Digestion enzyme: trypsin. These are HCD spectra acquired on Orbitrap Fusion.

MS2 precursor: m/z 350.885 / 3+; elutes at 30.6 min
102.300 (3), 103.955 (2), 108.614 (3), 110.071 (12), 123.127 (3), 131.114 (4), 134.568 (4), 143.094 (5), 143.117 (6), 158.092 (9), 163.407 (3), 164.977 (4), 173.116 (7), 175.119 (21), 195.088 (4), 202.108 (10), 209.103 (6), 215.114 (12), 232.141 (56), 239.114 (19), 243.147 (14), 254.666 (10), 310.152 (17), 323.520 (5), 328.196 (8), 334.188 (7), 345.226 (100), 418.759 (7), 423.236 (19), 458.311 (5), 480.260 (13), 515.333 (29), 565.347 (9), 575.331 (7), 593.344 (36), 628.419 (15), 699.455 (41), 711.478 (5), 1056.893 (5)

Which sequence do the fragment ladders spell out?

The precursor has m/z 350.885 and charge 3+, which gives a neutral mass of 1049.633 Da.

Stepping through the y ions from the C-terminus, beginning from water plus a proton (19.018):
y1 175.119: +156.101 = R
y2 232.141: +57.022 = G
y3 345.226: +113.085 = L/I
y4 458.311: +113.085 = L/I
y5 515.333: +57.022 = G
y6 628.419: +113.086 = L/I
y7 699.455: +71.036 = A
Last y -> MH+ (whole peptide): 351.19 = an open gap

b ladder, read from the N-terminal end, beginning with a proton (1.007):
b? 423.236: +422.229 = an open gap
b? 593.344: +170.108 = possibly A + V, or G + L/I

Result: <351.19>ALGLLGR, incomplete where a mass is shown. Leu and Ile weigh the same, so both are written L.

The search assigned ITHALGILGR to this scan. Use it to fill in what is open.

351.19 Da is ITH, whose residues add up to 351.191.
Its calculated mass is 1049.635 Da, and the precursor gives 1049.633.

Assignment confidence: confident
Assigned peaks: 175.119 y1, 232.141 y2, 345.226 y3, 173.116 y3++, 458.311 y4, 515.333 y5, 628.419 y6, 699.455 y7, 418.759 y8++, 423.236 b4, 593.344 b6, 158.092 y1-NH3, 215.114 y2-NH3, 328.196 y3-NH3, 334.188 b3-H2O, 575.331 b6-H2O, 565.347 a6, 209.103 int. HA, 239.114 int. TH, 310.152 int. THA, 110.071 imm(H)